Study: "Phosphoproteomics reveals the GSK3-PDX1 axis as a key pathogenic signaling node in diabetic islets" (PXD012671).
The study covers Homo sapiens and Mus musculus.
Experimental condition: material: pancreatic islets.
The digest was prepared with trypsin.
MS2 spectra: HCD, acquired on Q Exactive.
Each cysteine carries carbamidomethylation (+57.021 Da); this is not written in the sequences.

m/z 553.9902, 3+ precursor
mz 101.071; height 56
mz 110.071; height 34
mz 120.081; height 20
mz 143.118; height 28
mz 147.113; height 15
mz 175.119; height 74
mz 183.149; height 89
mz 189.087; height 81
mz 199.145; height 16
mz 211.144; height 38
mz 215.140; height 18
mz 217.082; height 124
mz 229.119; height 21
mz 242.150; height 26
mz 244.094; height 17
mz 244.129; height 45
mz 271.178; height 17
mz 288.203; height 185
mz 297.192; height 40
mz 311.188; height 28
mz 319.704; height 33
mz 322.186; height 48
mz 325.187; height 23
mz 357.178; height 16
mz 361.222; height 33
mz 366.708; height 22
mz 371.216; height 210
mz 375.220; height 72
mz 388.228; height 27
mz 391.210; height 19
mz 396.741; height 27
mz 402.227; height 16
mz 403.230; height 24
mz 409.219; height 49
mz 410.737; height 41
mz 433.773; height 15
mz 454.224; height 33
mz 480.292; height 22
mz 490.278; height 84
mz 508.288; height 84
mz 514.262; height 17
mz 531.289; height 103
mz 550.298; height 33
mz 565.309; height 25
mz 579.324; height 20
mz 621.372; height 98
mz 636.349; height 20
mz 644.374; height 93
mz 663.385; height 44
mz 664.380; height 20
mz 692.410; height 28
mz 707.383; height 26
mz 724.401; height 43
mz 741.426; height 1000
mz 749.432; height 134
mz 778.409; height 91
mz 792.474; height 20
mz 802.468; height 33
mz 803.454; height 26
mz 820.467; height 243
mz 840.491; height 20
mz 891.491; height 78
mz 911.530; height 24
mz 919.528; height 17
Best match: ALHSVLQAVPLNELR (prob. 0.99)
PTMs: none
Calculated mass: 1658.9468 Da
Matched intensity: 75%
Protein match: 26S proteasome non-ATPase regulatory subunit 5 (PSMD5, Q16401)
Observed mass: 1658.949 Da
Interpreted peaks:
101.07	imm Q
110.07	imm H
175.12	y1
183.15	internal-PL-CO
211.14	internal-PL
242.15	internal-LQ
244.09	internal-NE
271.18	y2-NH3
288.20	y2
311.19	b6(2+)
322.19	b3
325.19	internal-PLN
357.18	internal-LNE
366.71	b7-NH3(2+)
371.22	y6(2+)
375.22	b7(2+)
391.21	b4-H2O
402.23	b8-NH3(2+)
409.22	b4
410.74	b8(2+)
480.29	a5
490.28	b5-H2O
508.29	b5
514.26	y4-NH3
531.29	y4
621.37	b6
644.37	y5
724.40	y6-NH3
741.43	y6
749.43	b7
792.47	a8
820.47	b8
840.49	y7
911.53	y8
919.53	b9